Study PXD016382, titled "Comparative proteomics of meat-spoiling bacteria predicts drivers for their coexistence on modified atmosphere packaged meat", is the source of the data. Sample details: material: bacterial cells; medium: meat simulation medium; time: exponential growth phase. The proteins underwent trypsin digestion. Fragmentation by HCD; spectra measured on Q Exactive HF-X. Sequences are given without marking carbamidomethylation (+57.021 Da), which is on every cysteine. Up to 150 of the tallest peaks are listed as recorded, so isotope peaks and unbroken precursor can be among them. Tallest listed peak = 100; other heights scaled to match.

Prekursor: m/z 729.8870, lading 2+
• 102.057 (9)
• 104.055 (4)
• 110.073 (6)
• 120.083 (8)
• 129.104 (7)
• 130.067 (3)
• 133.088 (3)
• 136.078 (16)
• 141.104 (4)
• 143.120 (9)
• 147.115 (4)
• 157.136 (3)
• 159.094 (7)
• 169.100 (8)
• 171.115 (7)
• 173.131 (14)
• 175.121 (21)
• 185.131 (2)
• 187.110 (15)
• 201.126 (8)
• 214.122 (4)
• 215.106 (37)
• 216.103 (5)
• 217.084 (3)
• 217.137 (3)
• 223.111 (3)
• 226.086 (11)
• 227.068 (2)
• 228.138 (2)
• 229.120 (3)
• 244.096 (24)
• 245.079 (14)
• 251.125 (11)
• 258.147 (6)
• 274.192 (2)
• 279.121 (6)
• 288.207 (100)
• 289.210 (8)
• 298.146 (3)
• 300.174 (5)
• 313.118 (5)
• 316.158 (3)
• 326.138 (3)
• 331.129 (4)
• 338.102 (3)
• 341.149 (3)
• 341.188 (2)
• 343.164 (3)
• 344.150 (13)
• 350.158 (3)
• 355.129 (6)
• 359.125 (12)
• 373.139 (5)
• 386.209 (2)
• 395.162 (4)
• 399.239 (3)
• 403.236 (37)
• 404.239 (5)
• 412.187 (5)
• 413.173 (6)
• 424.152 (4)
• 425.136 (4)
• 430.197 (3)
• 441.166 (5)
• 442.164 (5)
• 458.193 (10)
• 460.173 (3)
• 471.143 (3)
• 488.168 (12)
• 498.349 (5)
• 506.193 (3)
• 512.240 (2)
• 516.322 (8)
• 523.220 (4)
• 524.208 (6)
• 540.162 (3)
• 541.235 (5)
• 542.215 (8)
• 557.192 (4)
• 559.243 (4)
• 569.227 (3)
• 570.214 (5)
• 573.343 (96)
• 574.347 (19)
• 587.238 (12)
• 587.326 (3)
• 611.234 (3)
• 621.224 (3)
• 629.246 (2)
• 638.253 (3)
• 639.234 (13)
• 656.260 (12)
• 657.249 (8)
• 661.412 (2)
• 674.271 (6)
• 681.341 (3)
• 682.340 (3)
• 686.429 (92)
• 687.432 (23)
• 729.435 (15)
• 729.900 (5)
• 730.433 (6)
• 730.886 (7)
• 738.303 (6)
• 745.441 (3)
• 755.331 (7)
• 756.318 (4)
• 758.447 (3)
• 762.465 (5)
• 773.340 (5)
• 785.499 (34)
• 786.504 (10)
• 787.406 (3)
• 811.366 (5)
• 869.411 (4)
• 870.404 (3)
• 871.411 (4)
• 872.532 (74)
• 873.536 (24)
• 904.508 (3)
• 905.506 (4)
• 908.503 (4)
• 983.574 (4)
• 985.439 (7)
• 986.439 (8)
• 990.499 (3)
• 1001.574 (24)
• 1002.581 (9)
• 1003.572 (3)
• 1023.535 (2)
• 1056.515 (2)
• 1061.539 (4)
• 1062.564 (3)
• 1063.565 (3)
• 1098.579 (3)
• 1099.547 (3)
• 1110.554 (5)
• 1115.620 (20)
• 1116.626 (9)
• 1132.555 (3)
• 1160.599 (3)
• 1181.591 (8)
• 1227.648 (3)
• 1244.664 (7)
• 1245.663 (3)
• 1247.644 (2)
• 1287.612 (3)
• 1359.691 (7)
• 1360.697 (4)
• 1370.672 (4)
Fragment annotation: 288.207 y2, 573.343 y5, 686.429 y6, 872.532 y8, 215.106 b2, 403.236 y3, 785.499 y7, 1001.574 y9, 244.096 internal EN, 873.536 y8 13C, 687.432 y6 13C, 175.121 y1, 1115.620 y10, 574.347 y5 13C, 187.110 a2, 245.079 internal DE, 344.150 b3, 488.168 internal DENE, 359.125 internal DEN, 656.260 b6-18, 587.238 b5, 226.086 internal EN-18, 786.504 y7 13C, 458.193 b4, 1002.581 y9 13C, 143.120 internal IG-28, 102.057 immonium E, 1116.626 y10 13C, 201.126 internal ID-28, 289.210 y2 13C, 657.249 b6-17, 516.322 y4, 171.115 internal IG, 1244.664 y11, 755.331 b7-18, 1359.691 y12, 355.129 internal ENE-18, 674.271 b6, 373.139 internal ENE, 441.166 b4-17, 570.214 b5-17, 216.103 internal EN-28, 313.118 internal NES-18, 773.340 b7, 404.239 y3 13C, 559.243 a5, 983.574 y9-18, 756.318 b7-17, 1360.697 y12 13C, 331.129 internal NES, 460.173 internal ENES, 1245.663 y11 13C, 217.084 internal ES, 1227.648 y11-17, 430.197 a4, 229.120 internal ID, 316.158 a3, 326.138 b3-18, 569.227 b5-18, 386.209 y3-17, 227.068 internal DE-18
Assignment: VDENESVIGIDIR
P(correct): 99%
Calculated mass: 1457.7362 Da | Precursor mass error: +15.9 ppm | Explained intensity: 70% | Backbone bonds with an ion: 12 of 12 | Measured neutral mass: 1457.759 Da